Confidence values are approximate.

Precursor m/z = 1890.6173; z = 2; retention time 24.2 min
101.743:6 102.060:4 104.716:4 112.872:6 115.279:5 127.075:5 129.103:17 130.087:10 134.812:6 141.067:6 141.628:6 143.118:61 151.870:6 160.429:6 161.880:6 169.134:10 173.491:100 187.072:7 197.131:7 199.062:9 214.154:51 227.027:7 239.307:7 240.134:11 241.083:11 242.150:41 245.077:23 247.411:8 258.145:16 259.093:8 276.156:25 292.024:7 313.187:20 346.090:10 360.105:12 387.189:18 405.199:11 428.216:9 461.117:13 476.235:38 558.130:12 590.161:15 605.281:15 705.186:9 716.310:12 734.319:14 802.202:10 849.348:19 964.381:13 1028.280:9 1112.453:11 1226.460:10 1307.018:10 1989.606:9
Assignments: {"y1-H2O": 129.10, "y1-NH3": 130.09, "a1": 143.12, "AD internal": 187.07, "a2": 214.15, "EE-H2O internal": 241.08, "b2": 242.15, "DE internal": 245.08, "y2-H2O": 258.15, "EE internal": 259.09, "y2": 276.16, "b3": 313.19, "DDD internal": 346.09, "DED internal": 360.11, "y3-H2O": 387.19, "y3": 405.20, "b4": 428.22, "DDDD internal": 461.12, "y4": 476.24, "y5": 605.28, "y6-H2O": 716.31, "y6": 734.32, "y7": 849.35, "y8": 964.38, "y10": 1226.46}
Peptide: (+57.02)-LAADEDDDDDDEEDDDEDDDDDDFDDEEAEEK, probability 35%
Neutral mass: 3779.220 Da

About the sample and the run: Biological source: Homo sapiens. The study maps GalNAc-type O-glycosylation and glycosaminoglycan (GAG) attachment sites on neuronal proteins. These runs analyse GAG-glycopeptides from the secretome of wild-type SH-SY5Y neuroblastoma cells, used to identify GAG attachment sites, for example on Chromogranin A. Digestion was done with trypsin. Fragment spectra were generated by HCD and measured on Orbitrap Fusion.